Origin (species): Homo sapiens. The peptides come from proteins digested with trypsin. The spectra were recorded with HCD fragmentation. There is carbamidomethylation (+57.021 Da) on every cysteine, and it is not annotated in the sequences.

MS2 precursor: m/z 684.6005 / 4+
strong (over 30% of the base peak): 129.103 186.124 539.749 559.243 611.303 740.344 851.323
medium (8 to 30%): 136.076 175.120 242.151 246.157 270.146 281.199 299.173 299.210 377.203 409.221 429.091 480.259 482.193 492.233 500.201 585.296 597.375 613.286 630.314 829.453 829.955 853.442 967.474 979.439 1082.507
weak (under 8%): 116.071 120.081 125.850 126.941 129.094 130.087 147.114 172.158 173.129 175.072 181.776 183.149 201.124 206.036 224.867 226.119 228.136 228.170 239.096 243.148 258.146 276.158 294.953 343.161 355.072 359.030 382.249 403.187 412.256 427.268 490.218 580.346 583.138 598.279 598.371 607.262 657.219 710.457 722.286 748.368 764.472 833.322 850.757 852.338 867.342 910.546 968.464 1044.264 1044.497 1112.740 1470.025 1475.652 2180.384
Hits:
1) GKIQGIIAEYNKINDVKEDDDTEK: very high
Modified residues: none | Elemental formula: C117H191N31O44 | Theoretical neutral mass: 2734.3661 Da | Intensity explained: 46% | Backbone bonds with an ion: 15 of 23 | Source protein: TBC1 domain family member 9 (TBC1D9, Q6ZT07) | Location: 117-140 | Organism: Homo sapiens
Ion assignments: 129.10 (y1-H2O), 130.09 (y1-NH3), 136.08 (imm(Y)), 147.11 (y1), 186.12 (b2), 258.15 (y2-H2O), 276.16 (y2), 281.20 (b3-H2O), 299.17 (internal IQG), 299.21 (b3), 343.16 (internal IND), 377.20 (y3), 382.25 (b8-H2O++), 412.26 (internal IQGI), 427.27 (b4), 490.22 (y8++), 492.23 (y4), 539.75 (y9++), 580.35 (b6-NH3), 597.38 (b6), 607.26 (y5), 710.46 (b7), 722.29 (y6), 764.47 (b8-NH3), 829.45 (b15++), 829.96 (b15++ 13C), 833.32 (y7-H2O), 850.76 (y22+++), 851.32 (y7), 910.55 (b9), 979.44 (y8)